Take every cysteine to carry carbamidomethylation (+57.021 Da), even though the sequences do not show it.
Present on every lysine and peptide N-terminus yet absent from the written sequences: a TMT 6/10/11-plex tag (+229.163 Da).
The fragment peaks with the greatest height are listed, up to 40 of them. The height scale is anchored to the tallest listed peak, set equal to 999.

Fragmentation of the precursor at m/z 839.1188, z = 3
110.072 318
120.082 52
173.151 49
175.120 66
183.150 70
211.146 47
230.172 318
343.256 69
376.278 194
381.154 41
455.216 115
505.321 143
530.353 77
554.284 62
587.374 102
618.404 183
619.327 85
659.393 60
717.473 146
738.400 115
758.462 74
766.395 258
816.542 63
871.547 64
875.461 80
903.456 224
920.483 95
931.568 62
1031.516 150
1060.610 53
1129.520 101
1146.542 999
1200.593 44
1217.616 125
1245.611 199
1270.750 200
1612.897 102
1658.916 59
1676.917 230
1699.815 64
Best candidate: TGSSGFHQDVPLEDVVIEK (prob. 0.99)
Modifications: only the fixed ones; Mass error: -1.0 ppm; Explained intensity: 82%; Cleavages seen: 13 of 18; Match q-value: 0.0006; Source protein: Peptidyl-prolyl cis-trans isomerase (ppiB, Q0KCB2); Stretches of unproven order: T1-G5, P11-L12
Fragment assignments: 110.072 [Imm-H]; 120.082 [Imm-F]; 183.150 [internal PL-28]; 211.146 [internal PL]; 230.172 [whole tag]; 376.278 [y1]; 381.154 [internal HQD]; 455.216 [internal PLED]; 505.321 [y2]; 554.284 [internal PLEDV]; 618.404 [y3]; 619.327 [b5]; 717.473 [y4]; 738.400 [a6]; 766.395 [b6]; 816.542 [y5]; 875.461 [a7]; 903.456 [b7]; 931.568 [y6]; 1031.516 [b8]; 1060.610 [y7]; 1129.520 [b9-17]; 1146.542 [b9]; 1217.616 [a10]; 1245.611 [b10]; 1270.750 [y9]; 1612.897 [y12]; 1699.815 [b14]

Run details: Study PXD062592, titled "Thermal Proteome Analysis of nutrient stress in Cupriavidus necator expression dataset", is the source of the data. The material is from Cupriavidus necator H16. Conditions of this sample: strain: H16; material: cells. Proteolysis was carried out with trypsin. The peptides were measured on Q Exactive. Multiply charged fragments may be listed at their singly charged m/z, since the data were charge-deconvoluted.